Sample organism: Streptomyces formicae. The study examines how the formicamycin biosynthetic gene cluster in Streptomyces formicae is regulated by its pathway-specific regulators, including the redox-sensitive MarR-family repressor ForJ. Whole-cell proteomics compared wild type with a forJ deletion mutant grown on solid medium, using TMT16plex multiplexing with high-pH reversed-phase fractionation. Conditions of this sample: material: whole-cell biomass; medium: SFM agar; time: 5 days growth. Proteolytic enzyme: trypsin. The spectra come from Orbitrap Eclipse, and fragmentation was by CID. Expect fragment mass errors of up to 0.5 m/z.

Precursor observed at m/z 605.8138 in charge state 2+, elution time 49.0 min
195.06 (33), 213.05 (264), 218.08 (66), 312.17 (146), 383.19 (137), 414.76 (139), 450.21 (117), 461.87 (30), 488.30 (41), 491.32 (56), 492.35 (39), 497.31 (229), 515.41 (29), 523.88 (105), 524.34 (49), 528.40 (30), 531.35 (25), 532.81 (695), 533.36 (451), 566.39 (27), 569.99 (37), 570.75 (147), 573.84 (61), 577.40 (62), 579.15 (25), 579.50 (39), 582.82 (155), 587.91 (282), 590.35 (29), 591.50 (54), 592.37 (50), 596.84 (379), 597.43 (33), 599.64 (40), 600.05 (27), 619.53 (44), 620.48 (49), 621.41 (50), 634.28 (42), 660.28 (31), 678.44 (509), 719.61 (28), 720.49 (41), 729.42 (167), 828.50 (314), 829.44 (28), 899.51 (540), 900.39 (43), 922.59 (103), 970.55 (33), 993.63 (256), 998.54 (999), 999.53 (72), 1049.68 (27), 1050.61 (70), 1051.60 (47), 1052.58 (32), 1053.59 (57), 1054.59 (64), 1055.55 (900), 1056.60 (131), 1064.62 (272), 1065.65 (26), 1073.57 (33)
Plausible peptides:
* (tmtpro)-C(cam)TYVAVGH, 99%
PTMs: a TMTpro tag on the N-terminus and carbamidomethylation on C1
Formula: C47[13C]7H84N12[15N]2O15S
Monoisotopic mass: 1209.6137 Da
Intensity explained: 46%
Bonds covered: 6 of 7
Protein's organism: Streptomyces formicae
Neutral mass: 1209.613 Da
Cleavage: one end was not made by the enzyme
Stretches of unproven order: C1-T2
Ion assignments: y2 (213.05) | y3 (312.17) | y4 (383.19) | b2 (566.39) | b3 (729.42) | b4 (828.50) | b5 (899.51) | b6 (998.54) | b7 (1055.55) | y2-H2O (195.06) | a6 (970.55) | p-H2O^2 (596.84) | b4+i (829.44) | b5+i (900.39) | b6+i (999.53) | b7+i (1056.60)